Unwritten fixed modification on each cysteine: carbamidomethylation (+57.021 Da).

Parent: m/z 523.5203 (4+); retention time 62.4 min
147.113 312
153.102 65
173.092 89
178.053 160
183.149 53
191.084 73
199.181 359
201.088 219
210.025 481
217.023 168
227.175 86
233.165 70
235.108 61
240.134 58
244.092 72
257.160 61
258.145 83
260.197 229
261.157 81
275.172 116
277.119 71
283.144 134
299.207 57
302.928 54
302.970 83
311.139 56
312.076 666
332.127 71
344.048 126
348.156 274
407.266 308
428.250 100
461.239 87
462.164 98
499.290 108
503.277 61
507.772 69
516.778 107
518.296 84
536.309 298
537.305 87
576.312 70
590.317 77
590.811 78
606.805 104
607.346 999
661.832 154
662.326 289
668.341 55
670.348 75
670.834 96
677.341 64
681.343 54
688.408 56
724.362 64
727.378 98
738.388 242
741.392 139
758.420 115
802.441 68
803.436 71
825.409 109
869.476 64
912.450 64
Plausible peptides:
  KVAEANQKYFSSMAEFLK (0.99)
Molecular formula: C95H147N23O28S | Calculated monoisotopic mass: 2090.0507 Da | Error: +0.7 ppm | Bond coverage: 14 of 17 | Taxon: Homo sapiens | Measured neutral mass: 2090.052 Da | Order taken from the database: K1-A3, N6-Q7
Assignments:
147.113 312 y_1
153.102 65 ?
173.092 89 ?
178.053 160 ?
183.149 53 ?
191.084 73 ?
199.181 359 ?
201.088 219 ?
210.025 481 ?
217.023 168 ?
227.175 86 ?
233.165 70 ?
235.108 61 ?
240.134 58 ?
244.092 72 ?
257.160 61 ?
258.145 83 ?
260.197 229 y_2
261.157 81 ?
275.172 116 ?
277.119 71 ?
283.144 134 ?
299.207 57 b_3
302.928 54 ?
302.970 83 ?
311.139 56 ?
312.076 666 ?
332.127 71 MAE internal
344.048 126 ?
348.156 274 AEF internal
407.266 308 y_3
428.250 100 b_4
461.239 87 AEFL internal
462.164 98 ?
499.290 108 b_5
503.277 61 ?
507.772 69 b_9-18^2+
516.778 107 b_9^2+
518.296 84 y_4-18
536.309 298 y_4
537.305 87 ?
576.312 70 ?
590.317 77 b_10^2+
590.811 78 ?
606.805 104 ?
607.346 999 y_5
661.832 154 ?
662.326 289 ?
668.341 55 b_12-18^2+
670.348 75 ?
670.834 96 ?
677.341 64 b_12^2+
681.343 54 ?
688.408 56 ?
724.362 64 b_7-17
727.378 98 ?
738.388 242 y_6
741.392 139 b_7
758.420 115 ?
802.441 68 ?
803.436 71 ?
825.409 109 y_7
869.476 64 b_8
912.450 64 y_8

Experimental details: Taxonomy: Homo sapiens. Recorded for this sample: strain: HEK293; material: cells; extract: FLAG immunoprecipitation. Digest: trypsin. Instrument and fragmentation method: Q Exactive HF, HCD.